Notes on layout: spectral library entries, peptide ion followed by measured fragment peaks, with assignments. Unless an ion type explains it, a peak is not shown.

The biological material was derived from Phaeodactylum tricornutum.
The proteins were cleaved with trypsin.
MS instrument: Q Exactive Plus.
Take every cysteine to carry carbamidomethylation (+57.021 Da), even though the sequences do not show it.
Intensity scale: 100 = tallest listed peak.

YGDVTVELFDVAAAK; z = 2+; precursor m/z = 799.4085
productMz:120.08 I:25 ion:immonium F
productMz:129.10 I:18 ion:y1-H2O
productMz:130.09 I:6 ion:y1-NH3
productMz:136.07 I:66 ion:immonium Y
productMz:143.12 I:7 ion:internal VA-CO
productMz:147.11 I:13 ion:y1
productMz:171.11 I:5 ion:internal VA
productMz:193.10 I:5 ion:a2
productMz:200.14 I:6 ion:y2-H2O
productMz:201.12 I:15 ion:y2-NH3
productMz:215.14 I:6 ion:internal EL-CO
productMz:218.15 I:10 ion:y2
productMz:221.09 I:14 ion:b2
productMz:229.12 I:5 ion:internal VE
productMz:243.13 I:5 ion:internal EL
productMz:289.18 I:12 ion:y3
productMz:298.14 I:6 ion:internal DVT-H2O
productMz:316.15 I:4 ion:internal DVT
productMz:330.16 I:5 ion:internal TVE
productMz:336.12 I:100 ion:b3
productMz:360.22 I:20 ion:y4
productMz:373.17 I:4 ion:internal GDVT
productMz:376.18 I:4 ion:internal LFD
productMz:407.19 I:22 ion:a4
productMz:435.19 I:4 ion:b4
productMz:459.29 I:14 ion:y5
productMz:505.22 I:5 ion:internal ELFD
productMz:518.22 I:11 ion:b5-H2O
productMz:536.23 I:6 ion:b5
productMz:574.32 I:10 ion:y6
productMz:721.38 I:19 ion:y7
productMz:834.47 I:20 ion:y8
productMz:945.50 I:5 ion:y9-H2O
productMz:946.49 I:5 ion:y9-NH3
productMz:963.51 I:30 ion:y9
productMz:1062.58 I:18 ion:y10
productMz:1163.63 I:26 ion:y11
Probability: 99%

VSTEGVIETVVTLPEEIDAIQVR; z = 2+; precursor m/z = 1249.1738
productMz:175.12 I:23 ion:y1
productMz:187.11 I:3 ion:b2
productMz:201.12 I:4 ion:internal TV
productMz:242.15 I:4 ion:internal IQ
productMz:243.13 I:4 ion:internal IE
productMz:286.14 I:6 ion:internal EGV
productMz:288.12 I:3 ion:internal TEG
productMz:402.24 I:4 ion:y3
productMz:456.21 I:13 ion:b5-H2O
productMz:474.22 I:13 ion:b5
productMz:545.29 I:5 ion:a6
productMz:555.27 I:3 ion:b6-H2O
productMz:573.28 I:11 ion:b6
productMz:586.37 I:35 ion:y5
productMz:686.36 I:6 ion:b7
productMz:701.39 I:4 ion:y6
productMz:814.47 I:5 ion:y7
productMz:898.45 I:18 ion:b9-H2O
productMz:1114.59 I:5 ion:b11
productMz:1169.61 I:100 ion:y10
productMz:1282.70 I:25 ion:y11
productMz:1383.74 I:47 ion:y12
productMz:1482.81 I:48 ion:y13
productMz:1581.87 I:18 ion:y14
productMz:1682.92 I:18 ion:y15
productMz:1811.97 I:17 ion:y16
productMz:1812.97 I:25 ion:y16 isotope
productMz:1925.07 I:5 ion:y17
Probability: 99%

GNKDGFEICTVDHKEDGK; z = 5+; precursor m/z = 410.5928
productMz:147.11 I:28 ion:y1
productMz:172.07 I:6 ion:b2
productMz:173.13 I:51 ion:internal TV-CO
productMz:186.12 I:17 ion:y2-H2O
productMz:187.11 I:14 ion:y2-NH3
productMz:201.12 I:14 ion:internal TV
productMz:204.13 I:100 ion:y2
productMz:225.10 I:8 ion:internal DH-CO
productMz:234.09 I:7 ion:internal CT-CO
productMz:253.09 I:18 ion:internal DH
productMz:262.09 I:14 ion:internal CT
productMz:266.16 I:8 ion:internal HK
productMz:283.14 I:6 ion:b3-NH3
productMz:319.16 I:6 ion:y3
productMz:357.18 I:20 ion:y6++
productMz:373.17 I:8 ion:internal KED
productMz:397.18 I:8 ion:b4-H2O
productMz:398.17 I:9 ion:b4-NH3
productMz:414.70 I:24 ion:y7++
productMz:430.19 I:17 ion:y4-H2O
productMz:448.21 I:18 ion:y4
productMz:455.18 I:6 ion:b5-NH3
productMz:464.23 I:17 ion:y8++
productMz:472.22 I:6 ion:b5
productMz:505.75 I:8 ion:y9-H2O++
productMz:510.23 I:13 ion:internal DHKE
productMz:514.76 I:18 ion:y9++
productMz:559.28 I:6 ion:y5-NH3
productMz:576.30 I:26 ion:y5
productMz:594.77 I:30 ion:y10++
productMz:713.36 I:22 ion:y6
productMz:748.33 I:6 ion:b7
productMz:828.38 I:24 ion:y7
Probability: 99%